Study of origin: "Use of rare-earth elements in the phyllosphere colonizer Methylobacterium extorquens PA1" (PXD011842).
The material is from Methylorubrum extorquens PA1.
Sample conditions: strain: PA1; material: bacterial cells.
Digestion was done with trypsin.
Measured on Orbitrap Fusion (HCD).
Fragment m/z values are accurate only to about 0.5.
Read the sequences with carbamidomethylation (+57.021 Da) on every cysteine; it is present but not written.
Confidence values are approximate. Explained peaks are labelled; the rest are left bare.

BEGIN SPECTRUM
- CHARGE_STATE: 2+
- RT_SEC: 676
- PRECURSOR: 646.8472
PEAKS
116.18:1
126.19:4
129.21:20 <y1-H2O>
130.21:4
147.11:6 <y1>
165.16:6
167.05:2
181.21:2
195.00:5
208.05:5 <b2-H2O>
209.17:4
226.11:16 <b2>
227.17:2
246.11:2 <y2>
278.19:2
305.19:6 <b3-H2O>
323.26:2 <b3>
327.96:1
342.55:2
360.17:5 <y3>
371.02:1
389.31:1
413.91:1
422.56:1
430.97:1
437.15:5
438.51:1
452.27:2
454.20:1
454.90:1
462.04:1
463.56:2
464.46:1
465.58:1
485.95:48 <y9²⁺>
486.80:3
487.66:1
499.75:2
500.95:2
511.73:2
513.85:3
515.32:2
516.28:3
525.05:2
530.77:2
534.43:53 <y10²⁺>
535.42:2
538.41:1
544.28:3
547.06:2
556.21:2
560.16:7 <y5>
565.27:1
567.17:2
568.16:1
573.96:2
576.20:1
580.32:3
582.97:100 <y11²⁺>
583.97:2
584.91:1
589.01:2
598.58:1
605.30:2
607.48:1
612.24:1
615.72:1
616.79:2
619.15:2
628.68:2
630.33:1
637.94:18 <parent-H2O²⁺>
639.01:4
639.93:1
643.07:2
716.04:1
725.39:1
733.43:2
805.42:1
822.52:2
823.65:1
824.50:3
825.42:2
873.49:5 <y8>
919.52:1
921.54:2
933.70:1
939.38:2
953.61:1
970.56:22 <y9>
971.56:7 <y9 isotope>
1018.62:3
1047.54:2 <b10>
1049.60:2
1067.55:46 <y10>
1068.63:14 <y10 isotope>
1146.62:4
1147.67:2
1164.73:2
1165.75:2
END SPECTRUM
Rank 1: KPPPPTDAENVK
Conf.: high, 99%
Molecular formula: C57H93N15O19; Error: +2.0 ppm; Bonds covered: 8 of 11; Residues whose order the peaks leave open: P5-D7, A8-E9